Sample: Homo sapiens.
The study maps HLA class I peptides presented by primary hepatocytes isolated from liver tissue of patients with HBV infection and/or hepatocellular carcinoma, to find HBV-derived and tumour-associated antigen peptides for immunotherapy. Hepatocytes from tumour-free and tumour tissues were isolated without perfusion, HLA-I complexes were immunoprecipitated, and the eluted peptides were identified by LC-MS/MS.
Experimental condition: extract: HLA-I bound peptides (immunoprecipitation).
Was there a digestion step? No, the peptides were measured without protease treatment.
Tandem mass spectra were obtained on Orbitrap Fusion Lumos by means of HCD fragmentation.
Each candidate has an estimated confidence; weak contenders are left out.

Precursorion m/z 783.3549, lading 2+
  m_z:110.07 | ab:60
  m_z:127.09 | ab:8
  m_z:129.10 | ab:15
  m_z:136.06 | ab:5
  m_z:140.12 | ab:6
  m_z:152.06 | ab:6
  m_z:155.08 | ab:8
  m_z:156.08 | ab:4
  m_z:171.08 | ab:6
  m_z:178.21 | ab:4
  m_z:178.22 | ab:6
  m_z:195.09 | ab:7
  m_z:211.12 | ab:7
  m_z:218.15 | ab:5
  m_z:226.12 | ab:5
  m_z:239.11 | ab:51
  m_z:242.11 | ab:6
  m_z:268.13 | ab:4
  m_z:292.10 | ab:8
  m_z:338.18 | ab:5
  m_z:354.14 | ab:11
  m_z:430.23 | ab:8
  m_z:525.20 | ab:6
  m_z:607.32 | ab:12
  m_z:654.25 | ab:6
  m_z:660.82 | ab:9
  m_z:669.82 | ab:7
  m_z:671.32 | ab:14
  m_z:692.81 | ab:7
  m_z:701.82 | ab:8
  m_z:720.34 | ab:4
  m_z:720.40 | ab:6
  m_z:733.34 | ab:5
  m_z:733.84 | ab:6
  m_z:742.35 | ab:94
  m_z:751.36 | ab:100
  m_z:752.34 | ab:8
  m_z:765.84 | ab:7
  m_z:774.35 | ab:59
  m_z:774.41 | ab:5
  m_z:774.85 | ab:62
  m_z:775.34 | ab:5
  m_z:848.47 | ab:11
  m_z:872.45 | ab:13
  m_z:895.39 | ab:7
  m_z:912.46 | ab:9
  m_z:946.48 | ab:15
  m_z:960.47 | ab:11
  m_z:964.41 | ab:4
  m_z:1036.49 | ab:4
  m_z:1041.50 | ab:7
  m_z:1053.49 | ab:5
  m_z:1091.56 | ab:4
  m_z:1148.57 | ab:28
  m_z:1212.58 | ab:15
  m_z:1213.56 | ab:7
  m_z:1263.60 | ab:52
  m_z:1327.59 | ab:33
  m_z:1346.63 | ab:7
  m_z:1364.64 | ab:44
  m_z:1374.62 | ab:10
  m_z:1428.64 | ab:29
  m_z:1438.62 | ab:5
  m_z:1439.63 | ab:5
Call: HTDGNEQLSVM[Oxidation]RY, almost certain
Theoretical neutral mass: 1564.6940 Da; Error: +0.8 ppm; Matched intensity: 64%; Bond coverage: 8 of 12; Neutral mass: 1564.695 Da; Order not shown by the fragments: G4-N5, Q7-L8, S9-M11
Explained peaks: 338.18 = y2 +RY | 671.32 = y5 +SVM[Oxidation] | 912.46 = y7 +QL | 1041.50 = y8 +E | 1212.58 = y10 +GN | 1327.59 = y11 +D | 1428.64 = y12 +T | 239.11 = b2 +HT | 354.14 = b3 +D | 525.20 = b5 +GN | 654.25 = b6 +E | 895.39 = b8 +QL | 692.81 = b12(2+) | 607.32 = y5-64 | 720.40 = y6-64 | 848.47 = y7-64 | 1148.57 = y10-64 | 1263.60 = y11-64 | 1364.64 = y12-64 | 964.41 = b9-18 | 211.12 = a2 | 751.36 = prec-64(2+) | 774.35 = prec-18(2+) | 774.85 = prec-17(2+) | 110.07 = immonium H